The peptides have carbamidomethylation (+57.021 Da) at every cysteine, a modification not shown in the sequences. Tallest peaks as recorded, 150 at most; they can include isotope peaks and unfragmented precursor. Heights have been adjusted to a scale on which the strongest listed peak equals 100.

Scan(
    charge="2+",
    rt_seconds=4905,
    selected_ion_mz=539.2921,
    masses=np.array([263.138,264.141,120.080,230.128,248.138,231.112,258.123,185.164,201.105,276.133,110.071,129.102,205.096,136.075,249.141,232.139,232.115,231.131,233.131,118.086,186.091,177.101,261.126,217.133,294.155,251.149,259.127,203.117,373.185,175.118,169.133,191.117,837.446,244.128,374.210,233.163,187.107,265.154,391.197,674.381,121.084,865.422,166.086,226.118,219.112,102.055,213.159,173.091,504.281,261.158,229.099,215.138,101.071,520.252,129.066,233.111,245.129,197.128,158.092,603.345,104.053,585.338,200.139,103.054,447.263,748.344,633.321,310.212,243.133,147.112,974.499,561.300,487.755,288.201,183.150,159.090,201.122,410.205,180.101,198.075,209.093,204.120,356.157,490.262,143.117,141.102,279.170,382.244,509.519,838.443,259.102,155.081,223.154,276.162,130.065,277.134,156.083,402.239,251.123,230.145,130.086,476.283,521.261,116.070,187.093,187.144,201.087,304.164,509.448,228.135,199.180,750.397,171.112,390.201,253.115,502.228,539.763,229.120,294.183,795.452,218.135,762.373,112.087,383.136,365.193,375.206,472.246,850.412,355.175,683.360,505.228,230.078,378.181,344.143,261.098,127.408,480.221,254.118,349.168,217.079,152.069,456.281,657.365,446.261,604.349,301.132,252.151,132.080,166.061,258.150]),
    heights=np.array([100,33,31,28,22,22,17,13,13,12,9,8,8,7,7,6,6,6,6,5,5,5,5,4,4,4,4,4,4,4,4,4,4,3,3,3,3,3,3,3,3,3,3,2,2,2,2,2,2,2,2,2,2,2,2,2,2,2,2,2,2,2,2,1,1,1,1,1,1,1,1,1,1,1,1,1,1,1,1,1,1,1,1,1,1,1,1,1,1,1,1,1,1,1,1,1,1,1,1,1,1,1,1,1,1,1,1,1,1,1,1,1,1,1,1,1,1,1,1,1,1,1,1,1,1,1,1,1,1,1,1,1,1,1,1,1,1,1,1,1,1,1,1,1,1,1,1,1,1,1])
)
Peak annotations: 102.055 imm. E, 118.086 y1, 120.080 imm. F, 121.084 imm. F isotope, 185.164 a2, 213.159 b2, 233.111 y2, 344.143 y3-H2O, 456.281 b4, 585.338 b5-H2O, 603.345 b5, 604.349 b5 isotope, 750.397 y6, 865.422 y7
Candidate sequences:
#1 LVDKFLEDV, 55%
Neutral mass: 1076.570 Da

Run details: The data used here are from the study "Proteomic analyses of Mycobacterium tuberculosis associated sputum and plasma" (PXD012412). Organisms in this study: Mycobacterium tuberculosis and Homo sapiens. Proteomic survey of sputum and blood plasma from people with active tuberculosis, latent tuberculosis and healthy individuals, aiming to find biomarkers that distinguish infection outcomes. Sample details: extract: FASP tryptic digest. Digest: trypsin. Mass spectrometer: Q Exactive. Fragmentation method: HCD.